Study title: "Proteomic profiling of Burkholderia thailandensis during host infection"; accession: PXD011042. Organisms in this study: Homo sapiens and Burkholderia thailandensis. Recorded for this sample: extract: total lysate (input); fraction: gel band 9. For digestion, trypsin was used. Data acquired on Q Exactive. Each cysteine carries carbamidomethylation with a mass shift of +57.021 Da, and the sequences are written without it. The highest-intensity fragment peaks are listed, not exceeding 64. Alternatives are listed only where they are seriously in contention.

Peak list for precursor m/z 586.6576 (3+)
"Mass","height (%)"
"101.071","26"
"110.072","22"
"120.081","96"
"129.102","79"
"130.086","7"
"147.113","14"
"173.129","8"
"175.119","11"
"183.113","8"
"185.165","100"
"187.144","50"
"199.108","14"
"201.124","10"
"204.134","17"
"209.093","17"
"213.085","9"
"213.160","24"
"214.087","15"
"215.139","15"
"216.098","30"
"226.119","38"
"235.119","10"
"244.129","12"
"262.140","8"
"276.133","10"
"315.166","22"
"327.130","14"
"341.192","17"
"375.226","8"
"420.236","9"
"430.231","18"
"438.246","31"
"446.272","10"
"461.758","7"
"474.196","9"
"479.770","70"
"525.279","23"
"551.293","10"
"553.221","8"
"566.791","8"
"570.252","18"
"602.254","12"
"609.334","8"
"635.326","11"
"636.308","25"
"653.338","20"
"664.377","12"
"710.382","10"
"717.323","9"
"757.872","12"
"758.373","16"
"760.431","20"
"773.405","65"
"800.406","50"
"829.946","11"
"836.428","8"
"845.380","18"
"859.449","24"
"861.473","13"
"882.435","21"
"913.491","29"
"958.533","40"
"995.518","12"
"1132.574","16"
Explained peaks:
147.11  y1
262.14  y2
375.23  y3
609.33  y5
710.38  y6
882.44  y8
995.52  y9
1132.57  y10
566.79  y10++
773.41  y14++
829.95  y15++
213.16  b2
129.10  y1-H2O
130.09  y1-NH3
244.13  y2-H2O
185.17  a2
315.17  int(SQV)
101.07  Q immonium
110.07  H immonium
Candidate peptides:
1. VISQVVHLGDTPHLDK (99%)
Modified residues: none; Chemical formula: C78H128N22O24; Calculated mass: 1756.9472 Da; Explained intensity: 34%; Cleavages seen: 10 of 15; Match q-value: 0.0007; Protein match: ATP synthase gamma chain (atpG, Q2STE8); Location: 134-149; Residues whose order the peaks leave open: S3-V6, G9-D10, P12-H13